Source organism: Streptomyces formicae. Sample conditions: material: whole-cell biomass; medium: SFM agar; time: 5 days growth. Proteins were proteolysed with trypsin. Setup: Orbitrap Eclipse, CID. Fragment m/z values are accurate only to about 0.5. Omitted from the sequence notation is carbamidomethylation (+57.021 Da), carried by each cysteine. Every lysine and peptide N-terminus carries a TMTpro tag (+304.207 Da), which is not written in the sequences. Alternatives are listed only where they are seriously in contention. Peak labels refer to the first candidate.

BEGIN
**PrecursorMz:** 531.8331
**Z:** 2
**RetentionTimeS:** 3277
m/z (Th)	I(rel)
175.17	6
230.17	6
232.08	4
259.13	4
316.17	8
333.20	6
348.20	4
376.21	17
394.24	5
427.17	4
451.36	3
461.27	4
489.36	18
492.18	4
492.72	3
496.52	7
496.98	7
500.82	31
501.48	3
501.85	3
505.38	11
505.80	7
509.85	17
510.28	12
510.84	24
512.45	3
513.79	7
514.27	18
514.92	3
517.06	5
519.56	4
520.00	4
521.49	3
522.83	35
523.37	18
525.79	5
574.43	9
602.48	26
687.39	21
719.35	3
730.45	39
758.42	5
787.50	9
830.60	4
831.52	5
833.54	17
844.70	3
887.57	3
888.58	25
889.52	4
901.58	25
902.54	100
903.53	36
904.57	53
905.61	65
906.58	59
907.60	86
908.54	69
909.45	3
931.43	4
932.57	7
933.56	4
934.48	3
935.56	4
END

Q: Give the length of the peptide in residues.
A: The peptide is 7 residues long.

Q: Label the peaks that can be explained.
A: 175.17 -> y1 +R | 333.20 -> y3 +GT | 687.39 -> y6 +LLQ | 376.21 -> b1 +A | 489.36 -> b2 +L | 602.48 -> b3 +L | 730.45 -> b4 +Q | 787.50 -> b5 +G | 888.58 -> b6 +T | 259.13 -> y2-NH3 | 316.17 -> y3-NH3 | 348.20 -> a1 | 574.43 -> a3 or y5 | 522.83 -> precursor-H2O 2+ | 889.52 -> b6 isotope

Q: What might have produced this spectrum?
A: ALLQGTR
Reliability: secure

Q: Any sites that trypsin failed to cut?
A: Count: 0.